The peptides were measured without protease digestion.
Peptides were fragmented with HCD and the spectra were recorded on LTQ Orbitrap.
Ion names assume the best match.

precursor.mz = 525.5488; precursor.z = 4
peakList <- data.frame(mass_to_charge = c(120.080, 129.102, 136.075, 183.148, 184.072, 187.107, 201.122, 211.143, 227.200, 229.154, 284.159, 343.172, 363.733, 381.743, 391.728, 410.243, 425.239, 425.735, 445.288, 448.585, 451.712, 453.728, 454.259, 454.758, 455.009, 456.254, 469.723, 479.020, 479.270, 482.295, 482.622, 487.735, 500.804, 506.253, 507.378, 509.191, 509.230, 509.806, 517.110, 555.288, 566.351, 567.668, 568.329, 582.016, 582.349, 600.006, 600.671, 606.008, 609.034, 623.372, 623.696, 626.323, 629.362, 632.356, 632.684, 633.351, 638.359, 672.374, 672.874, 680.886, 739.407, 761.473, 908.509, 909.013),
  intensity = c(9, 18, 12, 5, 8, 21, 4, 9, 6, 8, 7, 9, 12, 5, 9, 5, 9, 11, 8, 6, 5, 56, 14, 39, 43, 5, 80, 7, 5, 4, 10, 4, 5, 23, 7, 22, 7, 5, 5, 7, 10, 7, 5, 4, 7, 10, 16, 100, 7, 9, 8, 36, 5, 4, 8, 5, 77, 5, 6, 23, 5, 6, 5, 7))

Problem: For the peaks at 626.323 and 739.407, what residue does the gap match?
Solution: The separation is 113.084, consistent with leucine or isoleucine (L/I) at residue mass 113.084.

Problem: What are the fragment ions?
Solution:
mz,ion
187.11,y2+ +PA
284.16,y3+ +P
555.29,y5+ +RD
626.32,y6+ +A
739.41,y7+ +L
761.47,b6+
445.29,b7++ +K
509.81,b8++ +E
566.35,b9++ +L
623.37,b10++ +N
680.89,b11++ +D
454.26,b11+++
567.67,b14+++ +LAR
908.51,b15++ +D
606.01,b15+++
638.36,b16+++ +P
500.80,b8-H2O++
672.37,b11-NH3++
343.17,internal ARD
456.25,internal DLAR
672.87,b11-NH3++ M+1
909.01,b15++ M+1

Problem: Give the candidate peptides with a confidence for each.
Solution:
#1 [Acetyl]-ALKRIHKELNDLARDPPA (prob. 0.98)

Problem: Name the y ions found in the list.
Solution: y2, y3, y5, y6 and y7.

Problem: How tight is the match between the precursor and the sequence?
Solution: Calc. m/z 525.5485, error +0.7 ppm.